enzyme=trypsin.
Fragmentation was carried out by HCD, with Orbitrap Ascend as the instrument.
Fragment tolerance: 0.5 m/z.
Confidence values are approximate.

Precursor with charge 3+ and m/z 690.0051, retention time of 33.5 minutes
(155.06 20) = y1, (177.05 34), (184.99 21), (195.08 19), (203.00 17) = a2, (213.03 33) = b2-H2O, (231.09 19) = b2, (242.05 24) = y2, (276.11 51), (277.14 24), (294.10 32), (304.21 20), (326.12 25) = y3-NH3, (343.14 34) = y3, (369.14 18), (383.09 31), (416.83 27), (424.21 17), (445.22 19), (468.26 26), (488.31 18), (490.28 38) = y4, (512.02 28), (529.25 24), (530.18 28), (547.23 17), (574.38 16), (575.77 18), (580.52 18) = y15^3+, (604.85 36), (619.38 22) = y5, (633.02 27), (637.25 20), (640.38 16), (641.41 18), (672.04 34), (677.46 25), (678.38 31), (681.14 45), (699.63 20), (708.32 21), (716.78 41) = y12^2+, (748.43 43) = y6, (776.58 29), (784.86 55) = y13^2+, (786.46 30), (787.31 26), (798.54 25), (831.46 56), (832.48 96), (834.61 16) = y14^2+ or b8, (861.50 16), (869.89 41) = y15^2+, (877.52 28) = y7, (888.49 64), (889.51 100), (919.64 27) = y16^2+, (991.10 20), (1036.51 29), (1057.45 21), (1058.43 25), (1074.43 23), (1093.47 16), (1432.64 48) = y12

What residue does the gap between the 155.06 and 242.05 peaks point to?
The gap amounts to 86.99; the matching residue is serine (S) at residue mass 87.03.

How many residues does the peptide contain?
Its length is 18 residues.

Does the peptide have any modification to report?
Yes, record a heavy SILAC label on K6 and a heavy SILAC label on K18.

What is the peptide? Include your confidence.
ETVAVK[Label:13C(6)15N(2)]PTENNEEEFTSK[Label:13C(6)15N(2)] - high, 99%

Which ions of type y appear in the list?
y1, y2, y3, y4, y5, y6, y7, y12, y13, y15 and y16.

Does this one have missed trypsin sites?
The peptide contains none.

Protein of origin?
Eukaryotic translation initiation factor 5B (EIF5B, O60841), residues 77 to 94.